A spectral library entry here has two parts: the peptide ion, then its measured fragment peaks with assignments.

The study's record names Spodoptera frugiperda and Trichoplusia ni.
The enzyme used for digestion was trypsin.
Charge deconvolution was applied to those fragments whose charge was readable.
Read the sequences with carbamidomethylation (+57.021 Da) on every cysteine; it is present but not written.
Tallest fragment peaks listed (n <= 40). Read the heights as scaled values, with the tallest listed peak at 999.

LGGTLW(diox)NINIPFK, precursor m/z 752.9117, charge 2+
110.071	110	?
115.087	63	?
120.081	408	F immonium
129.102	288	y1-18
130.087	170	y1-17
136.076	226	?
143.118	83	a2
147.113	352	y1
159.076	63	GT internal
169.134	57	?
171.113	173	b2
174.054	90	?
175.119	192	?
177.102	76	?
183.149	65	IP-28 internal
187.107	61	?
187.144	117	TL-28 internal
197.129	63	TL-18 internal
201.123	78	?
211.144	57	IP internal
215.139	70	TL internal
216.098	79	GGT internal
217.133	255	PF-28 internal
228.134	206	b3
245.128	224	PF internal
283.177	65	?
294.181	192	y2
301.187	62	a4
311.171	186	b4-18
329.182	71	b4
360.157	63	?
385.151	58	?
391.234	999	y3
446.202	88	LW(diox)N internal
504.320	74	y4
560.247	74	W(diox)NIN internal
673.328	78	?
749.313	83	?
845.492	105	y7
1063.559	115	y8
Probability: 90%

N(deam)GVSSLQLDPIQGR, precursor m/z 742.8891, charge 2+
110.072	49	?
120.081	92	?
129.102	109	?
130.087	29	?
136.076	263	?
143.118	31	?
147.113	37	?
173.056	33	b2
175.119	93	y1
183.150	35	?
187.108	34	VS internal
201.123	40	SL internal
207.112	54	?
226.119	68	?
227.103	48	?
232.140	87	y2
235.107	35	?
242.150	55	LQ internal
244.129	82	a3
270.145	53	?
272.124	68	b3
313.151	30	?
331.162	30	a4
341.146	44	b4-18
359.156	35	b4
360.199	48	y3
383.153	32	?
410.165	51	?
428.178	32	b5-18
553.310	46	y5-17
570.336	999	y5
685.363	112	y6
798.447	164	y7
909.485	65	y8-17
926.506	199	y8
962.491	33	?
1039.588	97	y9
1126.619	115	y10
1213.653	118	y11
1371.726	89	?
Probability: 98%

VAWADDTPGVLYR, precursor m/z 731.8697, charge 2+
120.081	77	?
129.103	43	?
130.065	97	?
132.081	61	?
136.076	58	Y immonium
143.118	110	a2
147.113	43	?
157.134	34	?
158.096	41	?
159.092	999	W immonium
170.060	46	?
171.113	101	b2
175.119	188	y1
185.129	34	?
187.087	97	?
213.103	37	?
230.129	128	AW-28 internal
241.098	39	?
254.149	48	PGV internal
258.124	198	AW internal
276.099	123	?
338.182	51	y2
356.124	70	?
357.192	92	b3
373.151	39	WAD internal
428.233	46	b4
451.267	76	y3
471.152	38	?
607.357	40	y5
687.386	36	y6-17
704.409	504	y6
761.431	73	?
805.457	360	y7
902.473	29	y8-18
920.484	203	y8
1017.495	34	y9-18
1035.511	333	y9
1088.536	33	y10-18
1106.548	389	y10
1292.627	71	y11
Probability: 99%